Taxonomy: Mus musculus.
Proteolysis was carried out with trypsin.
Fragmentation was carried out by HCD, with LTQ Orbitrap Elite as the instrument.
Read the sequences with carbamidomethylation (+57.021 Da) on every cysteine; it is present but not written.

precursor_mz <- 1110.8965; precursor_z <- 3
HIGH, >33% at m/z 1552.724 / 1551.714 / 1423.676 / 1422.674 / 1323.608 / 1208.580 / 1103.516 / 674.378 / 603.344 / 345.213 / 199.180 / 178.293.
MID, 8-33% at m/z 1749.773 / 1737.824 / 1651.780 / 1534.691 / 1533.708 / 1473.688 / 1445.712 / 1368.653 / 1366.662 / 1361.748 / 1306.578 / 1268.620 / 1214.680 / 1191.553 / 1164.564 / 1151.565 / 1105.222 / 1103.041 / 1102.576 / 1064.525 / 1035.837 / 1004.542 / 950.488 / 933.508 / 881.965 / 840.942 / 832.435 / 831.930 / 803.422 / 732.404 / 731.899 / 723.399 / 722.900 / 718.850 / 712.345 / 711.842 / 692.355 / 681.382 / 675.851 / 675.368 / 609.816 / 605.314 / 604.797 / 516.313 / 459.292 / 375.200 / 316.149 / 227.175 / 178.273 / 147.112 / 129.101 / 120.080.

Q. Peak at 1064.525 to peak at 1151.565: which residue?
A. Gap of 87.040 observed, consistent with residue mass 87.032 for serine (S).

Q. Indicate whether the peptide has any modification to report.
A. Modifications to report: none.

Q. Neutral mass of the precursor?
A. The neutral mass is 3329.668 Da, from (m/z − 1.00728) × 3.

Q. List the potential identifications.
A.
#1 LISQTGPVHAPIFTMSVEVDGSNFEASGPSKK (very high, 99%)

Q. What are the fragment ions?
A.
1323.61,y(13)
1208.58,y(12)
199.18,a(2)
1552.72,y(30)^2
1551.71,y(15)
1423.68,y(14) 13C
1422.67,y(14)
674.38,y(7)
603.34,y(6)
345.21,y(3)-17
516.31,y(5)
1004.54,b(10)
227.18,b(2)
832.44,b(16)-17^2
1214.68,b(12)
604.80,y(12)^2
803.42,y(8)
1064.53,y(10)
129.10,y(1)-18
950.49,y(9)
1534.69,y(15)-17
831.93,b(16)-18^2
723.40,b(14)-17^2
722.90,b(14)-18^2
712.35,y(14)^2 13C
1151.57,y(11)
933.51,b(9)
711.84,y(14)^2
1737.82,y(17)
147.11,y(1)
1105.22,precursor-17^3
732.40,b(14)^2 13C
681.38,b(13)^2
459.29,y(4)
1361.75,b(13)
840.94,b(16)^2
731.90,b(14)^2
881.97,b(17)-17^2
1533.71,y(15)-18
1191.55,y(12)-17
316.15,int. SVE
1306.58,y(13)-17
120.08,F immonium

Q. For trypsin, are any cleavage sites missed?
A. Yes: after K31 (1 in all).

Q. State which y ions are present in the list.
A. y1, y4, y5, y6, y7, y8, y9, y10, y11, y12, y13, y14, y15, y17 and y30.

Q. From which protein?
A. Interleukin enhancer-binding factor 3 (Ilf3, Q9Z1X4), residues 420 to 451.

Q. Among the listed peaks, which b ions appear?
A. b2, b9, b10, b12, b13, b14 and b16.